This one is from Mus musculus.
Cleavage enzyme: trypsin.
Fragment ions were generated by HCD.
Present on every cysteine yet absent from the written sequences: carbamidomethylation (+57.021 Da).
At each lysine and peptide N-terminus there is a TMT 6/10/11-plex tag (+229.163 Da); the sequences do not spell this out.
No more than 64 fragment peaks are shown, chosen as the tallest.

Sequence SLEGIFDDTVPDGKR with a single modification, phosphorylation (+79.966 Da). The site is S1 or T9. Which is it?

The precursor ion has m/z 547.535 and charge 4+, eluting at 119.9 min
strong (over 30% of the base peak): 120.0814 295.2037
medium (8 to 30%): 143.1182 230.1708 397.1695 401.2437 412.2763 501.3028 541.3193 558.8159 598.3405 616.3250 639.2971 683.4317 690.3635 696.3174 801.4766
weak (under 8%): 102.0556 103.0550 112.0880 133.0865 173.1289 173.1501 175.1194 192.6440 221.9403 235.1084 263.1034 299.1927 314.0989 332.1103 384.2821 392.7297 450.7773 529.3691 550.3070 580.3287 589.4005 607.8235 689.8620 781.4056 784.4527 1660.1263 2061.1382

The observation of y7²⁺ at 501.3028, y9²⁺ at 616.3250 and b4 at 696.3174 is consistent with S1 and inconsistent with T9. S1 is the modified position, so the peptide reads S(+79.97)LEGIFDDTVPDGKR.

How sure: near certain
Peak labels: 120.0814 = imm F; 295.2037 = y3²⁺; 696.3174 = b4; 598.3405 = b4-H3PO4; 412.2763 = b2-H3PO4; 401.2437 = y5²⁺; 616.3250 = y9²⁺; 501.3028 = y7²⁺; 230.1708 = intact tag; 558.8159 = y8²⁺; 801.4766 = y5; 639.2971 = b3; 541.3193 = b3-H3PO4; 397.1695 = b1; 689.8620 = y10²⁺; 784.4527 = y5-NH3; 175.1194 = y1; 589.4005 = y3; 450.7773 = y6²⁺; 314.0989 = internal DDT-H2O; 332.1103 = internal DDT; 392.7297 = y5-NH3²⁺; 102.0556 = imm E; 550.3070 = y8-NH3²⁺; 235.1084 = internal FD-CO; 263.1034 = internal FD; 112.0880 = imm R-NH3